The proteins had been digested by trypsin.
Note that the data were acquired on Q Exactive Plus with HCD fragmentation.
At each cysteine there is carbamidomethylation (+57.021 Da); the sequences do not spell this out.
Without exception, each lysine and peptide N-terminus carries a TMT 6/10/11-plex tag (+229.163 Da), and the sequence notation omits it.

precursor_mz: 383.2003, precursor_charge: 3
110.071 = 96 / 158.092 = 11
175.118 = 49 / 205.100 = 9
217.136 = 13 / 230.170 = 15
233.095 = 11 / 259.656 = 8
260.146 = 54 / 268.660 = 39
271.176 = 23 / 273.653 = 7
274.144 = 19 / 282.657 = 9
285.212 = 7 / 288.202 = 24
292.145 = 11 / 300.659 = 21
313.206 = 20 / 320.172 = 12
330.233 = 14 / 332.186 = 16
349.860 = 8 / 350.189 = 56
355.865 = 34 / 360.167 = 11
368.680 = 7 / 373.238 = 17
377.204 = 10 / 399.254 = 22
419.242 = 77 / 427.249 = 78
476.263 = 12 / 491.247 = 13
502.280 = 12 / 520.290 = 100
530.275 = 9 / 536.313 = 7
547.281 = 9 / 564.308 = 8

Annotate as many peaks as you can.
{"175.118": "y1+ +R", "288.202": "y2+ +I", "419.242": "y3+ +M", "520.290": "y4+ +T", "377.204": "b1+ +M[+15.9949]", "491.247": "b2+ +N", "158.092": "y1-NH3+", "271.176": "y2-NH3+", "502.280": "y4-H2O+", "320.172": "y5-H2O++", "427.249": "b2-CH4SO+", "564.308": "b3-CH4SO+", "205.100": "internal-TM-CO", "233.095": "internal-TM", "110.071": "immonium H", "230.170": "tag ion"}

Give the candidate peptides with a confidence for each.
1. M[+15.9949]NHTMIR [confident, 99%]